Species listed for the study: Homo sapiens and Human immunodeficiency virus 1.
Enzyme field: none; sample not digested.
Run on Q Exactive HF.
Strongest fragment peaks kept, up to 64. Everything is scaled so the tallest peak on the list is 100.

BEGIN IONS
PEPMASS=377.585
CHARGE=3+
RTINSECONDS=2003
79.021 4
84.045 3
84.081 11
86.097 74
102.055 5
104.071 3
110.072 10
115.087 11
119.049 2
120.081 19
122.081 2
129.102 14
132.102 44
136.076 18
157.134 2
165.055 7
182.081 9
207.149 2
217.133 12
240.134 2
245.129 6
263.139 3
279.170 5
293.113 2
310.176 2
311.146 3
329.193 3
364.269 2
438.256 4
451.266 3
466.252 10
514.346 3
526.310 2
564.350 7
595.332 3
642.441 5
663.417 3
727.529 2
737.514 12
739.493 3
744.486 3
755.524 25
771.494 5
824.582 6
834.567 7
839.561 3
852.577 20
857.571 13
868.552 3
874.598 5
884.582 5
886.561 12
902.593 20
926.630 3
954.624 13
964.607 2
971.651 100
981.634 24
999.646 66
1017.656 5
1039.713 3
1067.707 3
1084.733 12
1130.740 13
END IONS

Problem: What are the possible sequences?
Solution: RTKKKIPFL
Confidence in the match: 99%

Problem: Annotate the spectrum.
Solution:
a8: 971.65
immonium L/I: 86.10
b8: 999.65
y1: 132.10
b6: 755.52
b8-H2O: 981.63
b7: 852.58
immonium F: 120.08
precursor: 1130.74
PF-CO internal: 217.13
b6-H2O: 737.51
immonium K-NH3: 84.08
b7-H2O: 834.57
PF internal: 245.13
a7: 824.58
b5: 642.44
y2: 279.17
b4: 514.35
a6: 727.53

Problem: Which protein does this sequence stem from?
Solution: Syntaxin-binding protein 6 (STXBP6, Q8NFX7, Homo sapiens), residues 28 to 36.

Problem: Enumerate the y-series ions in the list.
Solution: y1 and y2.

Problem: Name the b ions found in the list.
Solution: b4, b5, b6, b7 and b8.